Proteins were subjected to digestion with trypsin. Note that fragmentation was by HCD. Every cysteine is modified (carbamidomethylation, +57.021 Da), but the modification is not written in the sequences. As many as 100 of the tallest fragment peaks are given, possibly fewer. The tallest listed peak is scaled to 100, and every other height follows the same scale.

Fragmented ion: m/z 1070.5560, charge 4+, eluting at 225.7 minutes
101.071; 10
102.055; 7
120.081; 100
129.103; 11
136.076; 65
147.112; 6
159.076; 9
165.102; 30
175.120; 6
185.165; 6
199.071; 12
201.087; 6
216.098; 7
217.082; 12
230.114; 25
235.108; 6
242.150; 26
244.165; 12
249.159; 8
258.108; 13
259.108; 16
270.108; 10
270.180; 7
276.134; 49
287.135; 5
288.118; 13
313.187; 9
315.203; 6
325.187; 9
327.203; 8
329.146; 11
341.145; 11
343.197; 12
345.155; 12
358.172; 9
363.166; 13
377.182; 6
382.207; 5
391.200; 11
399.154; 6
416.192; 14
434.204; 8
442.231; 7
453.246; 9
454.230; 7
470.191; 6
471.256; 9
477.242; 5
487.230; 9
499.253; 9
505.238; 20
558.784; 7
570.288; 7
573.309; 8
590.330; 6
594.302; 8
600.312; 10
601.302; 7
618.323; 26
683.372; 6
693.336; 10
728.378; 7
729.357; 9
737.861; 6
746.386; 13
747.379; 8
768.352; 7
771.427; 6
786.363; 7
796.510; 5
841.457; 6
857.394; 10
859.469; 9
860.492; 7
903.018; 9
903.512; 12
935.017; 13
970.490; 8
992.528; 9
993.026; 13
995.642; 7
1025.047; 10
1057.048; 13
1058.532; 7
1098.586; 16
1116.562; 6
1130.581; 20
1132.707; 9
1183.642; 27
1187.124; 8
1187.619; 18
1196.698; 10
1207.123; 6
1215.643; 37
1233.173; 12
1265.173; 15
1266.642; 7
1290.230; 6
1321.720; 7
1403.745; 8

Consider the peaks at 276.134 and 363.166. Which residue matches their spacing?
Peak-to-peak difference 87.032; matches serine (S), residue mass 87.032.

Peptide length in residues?
Number of residues: 39.

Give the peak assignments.
mz,ion
147.112,y1 +K
244.165,y2 +P
391.200,y3 +M[+15.9949]
860.492,y7
1196.698,y10 +HAK
935.017,y16++
992.528,y17++ +D
1057.048,y18++ +E
1130.581,y19++ +F
1187.124,y20++ +L
1215.643,y21++ +G
1265.173,y22++ +V
1321.720,y23++ +L
276.134,b2 +FQ
363.166,b3 +S
434.204,b4 +A
505.238,b5 +A
618.323,b6 +I
746.386,b8 +GA
859.469,b9 +L
1116.562,b11 +QE
1187.619,b12 +A
129.103,y1-H2O
327.203,y3-CH4SO
995.642,y9-CH4SO
590.330,y10-NH3++
903.018,y16-CH4SO++
1025.047,y18-CH4SO++
1098.586,y19-CH4SO++
1183.642,y21-CH4SO++
1207.123,y21-NH3++
1233.173,y22-CH4SO++
259.108,b2-NH3
345.155,b3-H2O
416.192,b4-H2O
487.230,b5-H2O
600.312,b6-H2O
601.302,b6-NH3
728.378,b8-H2O
729.357,b8-NH3
841.457,b9-H2O
970.490,b10-NH3
477.242,a5
159.076,int. SA
199.071,int. SE-H2O
201.087,int. EA
216.098,int. QS
217.082,int. SE
230.114,int. SAA
235.108,int. AY
242.150,int. LQ
258.108,int. QE
270.108,int. EAS-H2O
270.180,int. LVG
287.135,int. QSA
288.118,int. EAS
313.187,int. ALQ
329.146,int. QEA
343.197,int. SAAI
358.172,int. QSAA
442.231,int. ALQE
101.071,Imm-Q
102.055,Imm-E
120.081,Imm-F
136.076,Imm-Y
903.512,y16-CH4SO++ isotope
993.026,y17++ isotope

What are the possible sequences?
FQSAAIGALQEASEAYLVGLFEDTNLCAIHAKRVTIM[+15.9949]PK
Certainty: 0.99

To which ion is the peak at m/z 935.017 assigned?
Ion: y16++. m/z: 935.017. Corresponds to the last 16 residues (TNLCAIHAKRVTIMPK), charge 2+.

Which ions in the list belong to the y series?
y1, y2, y3, y7, y10, y16, y17, y18, y19, y20, y21, y22 and y23.

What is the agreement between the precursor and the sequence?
+3.1 ppm, based on a calculated m/z of 1070.5527.